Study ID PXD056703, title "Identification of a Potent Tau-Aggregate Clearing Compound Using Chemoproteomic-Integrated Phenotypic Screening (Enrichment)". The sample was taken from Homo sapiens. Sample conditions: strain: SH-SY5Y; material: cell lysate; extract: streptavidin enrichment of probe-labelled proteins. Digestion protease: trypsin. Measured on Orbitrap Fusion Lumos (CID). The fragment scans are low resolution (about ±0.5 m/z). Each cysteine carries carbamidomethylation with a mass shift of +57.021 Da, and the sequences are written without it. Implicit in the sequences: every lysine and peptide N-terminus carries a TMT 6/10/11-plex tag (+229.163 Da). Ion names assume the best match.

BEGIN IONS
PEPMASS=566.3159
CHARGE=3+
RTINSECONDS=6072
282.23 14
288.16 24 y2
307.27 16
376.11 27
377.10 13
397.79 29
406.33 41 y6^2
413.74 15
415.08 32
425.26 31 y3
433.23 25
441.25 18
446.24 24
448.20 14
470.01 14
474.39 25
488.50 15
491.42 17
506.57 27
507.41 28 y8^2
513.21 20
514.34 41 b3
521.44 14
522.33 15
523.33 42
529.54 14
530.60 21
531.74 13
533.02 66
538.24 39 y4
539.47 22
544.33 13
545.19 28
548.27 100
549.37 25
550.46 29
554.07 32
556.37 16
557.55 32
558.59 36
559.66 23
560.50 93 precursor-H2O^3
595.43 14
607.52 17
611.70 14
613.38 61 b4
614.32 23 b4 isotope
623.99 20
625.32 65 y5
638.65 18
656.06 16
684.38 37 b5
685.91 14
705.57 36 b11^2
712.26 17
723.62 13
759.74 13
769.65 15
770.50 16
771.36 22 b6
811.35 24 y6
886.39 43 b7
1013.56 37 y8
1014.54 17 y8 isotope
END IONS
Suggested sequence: GINVASDWSIHLR
Probability: 99%
Not ruled out: -
Molecular formula: C73[13C]4H122N21[15N]O21
Calculated mass: 1695.9259 Da
Species: Homo sapiens
Measured neutral mass: 1695.926 Da
Specificity: one end was not made by the enzyme
Residues whose order the peaks leave open: G1-N3, L12-R13